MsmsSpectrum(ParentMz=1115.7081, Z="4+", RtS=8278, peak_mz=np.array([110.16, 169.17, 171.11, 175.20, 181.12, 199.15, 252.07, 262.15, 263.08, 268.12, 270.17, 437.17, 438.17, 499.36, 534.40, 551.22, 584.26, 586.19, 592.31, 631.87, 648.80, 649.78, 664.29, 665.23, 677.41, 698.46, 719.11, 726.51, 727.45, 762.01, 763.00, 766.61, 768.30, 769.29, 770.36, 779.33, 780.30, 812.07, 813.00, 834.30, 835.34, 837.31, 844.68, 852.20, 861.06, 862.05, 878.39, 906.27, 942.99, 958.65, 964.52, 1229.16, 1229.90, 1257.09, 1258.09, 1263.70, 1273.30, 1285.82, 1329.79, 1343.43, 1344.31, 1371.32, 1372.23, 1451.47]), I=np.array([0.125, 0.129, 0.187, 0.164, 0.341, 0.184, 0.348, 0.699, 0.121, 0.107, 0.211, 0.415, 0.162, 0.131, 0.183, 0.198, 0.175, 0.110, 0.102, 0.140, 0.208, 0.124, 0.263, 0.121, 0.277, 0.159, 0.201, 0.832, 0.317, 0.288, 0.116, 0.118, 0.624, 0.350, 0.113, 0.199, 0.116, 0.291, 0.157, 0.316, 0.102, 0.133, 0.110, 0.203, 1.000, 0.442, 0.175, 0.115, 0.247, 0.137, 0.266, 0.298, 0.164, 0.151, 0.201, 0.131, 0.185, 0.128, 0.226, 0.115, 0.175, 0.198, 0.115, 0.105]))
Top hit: TPSC[+57.0215]SADDYADLVFDC[+57.0215]ADSQHSTPVPTAPTSAC[+57.0215]S[+79.9663]PSFFDR
Confidence: 0.85
Error: +0.1 ppm | Intensity explained: 46% | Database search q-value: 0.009 | Order taken from the database: T1-P2, S3-D7, Y9-D18, S19-V25, P26-T27, P29-S34, P35-S36, F38-D39
Peaks accounted for: [(861.06, "y15^2"), (726.51, "y12^2"), (768.30, "y6"), (437.17, "y3"), (769.29, "y6+i"), (181.12, "b2-18"), (834.30, "b8"), (1229.16, "y22^2"), (762.01, "y13^2"), (719.11, "b7"), (171.11, "a2"), (1273.30, "y24-98^2"), (199.15, "b2"), (584.26, "y4"), (175.20, "y1"), (438.17, "y3+i"), (837.31, "y7-98"), (1263.70, "b23-18^2"), (499.36, "y8-98^2 or b9^2"), (110.16, "Imm-H"), (586.19, "b6-18"), (268.12, "b3-18"), (1451.47, "y12"), (835.34, "b8+i")]

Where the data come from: The digesting enzyme was trypsin. Fragmentation: HCD. Fragments were measured at unit resolution, so match them within 0.5 m/z.